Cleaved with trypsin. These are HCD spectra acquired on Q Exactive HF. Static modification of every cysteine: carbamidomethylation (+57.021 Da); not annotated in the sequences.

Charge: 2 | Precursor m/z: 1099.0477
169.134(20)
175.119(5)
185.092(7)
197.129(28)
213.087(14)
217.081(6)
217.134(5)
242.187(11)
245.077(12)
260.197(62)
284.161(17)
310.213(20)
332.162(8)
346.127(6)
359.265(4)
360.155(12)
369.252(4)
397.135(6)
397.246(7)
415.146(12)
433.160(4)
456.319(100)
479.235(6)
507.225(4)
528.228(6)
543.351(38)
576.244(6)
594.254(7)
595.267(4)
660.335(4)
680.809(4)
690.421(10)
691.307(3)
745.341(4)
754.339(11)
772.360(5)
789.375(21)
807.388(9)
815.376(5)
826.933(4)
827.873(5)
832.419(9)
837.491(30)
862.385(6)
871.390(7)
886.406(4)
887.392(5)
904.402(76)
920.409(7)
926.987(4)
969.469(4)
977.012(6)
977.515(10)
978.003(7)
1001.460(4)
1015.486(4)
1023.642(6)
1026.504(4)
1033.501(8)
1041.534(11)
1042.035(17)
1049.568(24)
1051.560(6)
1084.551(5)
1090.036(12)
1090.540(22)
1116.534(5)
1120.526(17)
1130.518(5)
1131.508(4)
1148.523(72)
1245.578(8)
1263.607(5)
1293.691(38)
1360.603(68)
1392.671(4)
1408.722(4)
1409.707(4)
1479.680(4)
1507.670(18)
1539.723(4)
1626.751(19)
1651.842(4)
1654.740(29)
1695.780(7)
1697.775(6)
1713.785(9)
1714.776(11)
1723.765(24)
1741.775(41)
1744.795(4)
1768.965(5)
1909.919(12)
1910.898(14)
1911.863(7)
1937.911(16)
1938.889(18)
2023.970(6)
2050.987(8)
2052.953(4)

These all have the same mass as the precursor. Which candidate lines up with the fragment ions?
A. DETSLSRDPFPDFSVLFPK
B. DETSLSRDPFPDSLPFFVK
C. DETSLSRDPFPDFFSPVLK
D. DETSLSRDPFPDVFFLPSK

Chosen: C (DETSLSRDPFPDFFSPVLK). Matched b and y ions by option: 21 for A, 18 for B, 30 for C and 18 for D.

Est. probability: 0.99
Interpreted peaks:
169.134  internal PV-CO
185.092  internal SP
197.129  internal PV
213.087  internal DP
217.081  a2
242.187  y2-H2O
245.077  b2
260.197  y2
284.161  internal SPV
310.213  internal PVL
332.162  internal FSP
346.127  b3
359.265  y3
360.155  internal DPF
397.246  internal SPVL
415.146  b4-H2O
433.160  b4
456.319  y4
507.225  internal FPDF
528.228  b5-H2O
543.351  y5
594.254  internal PDFFS
680.809  b12++
690.421  y6
691.307  internal PDFFSP
745.341  b13-H2O++
754.339  b13++
789.375  b7
827.873  b14++
837.491  y7
862.385  b15-H2O++
871.390  b15++
904.402  b8
977.012  y17++
977.515  y17++ M+1
1001.460  b9
1041.534  y18++
1042.035  y18++ M+1
1049.568  y9
1090.036  precursor-H2O++
1090.540  precursor-NH3++
1120.526  a10
1130.518  b10-H2O
1131.508  b10-NH3
1148.523  b10
1245.578  b11
1293.691  y11
1360.603  b12
1408.722  y12
1479.680  a13
1507.670  b13
1626.751  a14
1651.842  y14
1654.740  b14
1713.785  a15
1714.776  a15 M+1
1723.765  b15-H2O
1741.775  b15
1937.911  b17
2050.987  b18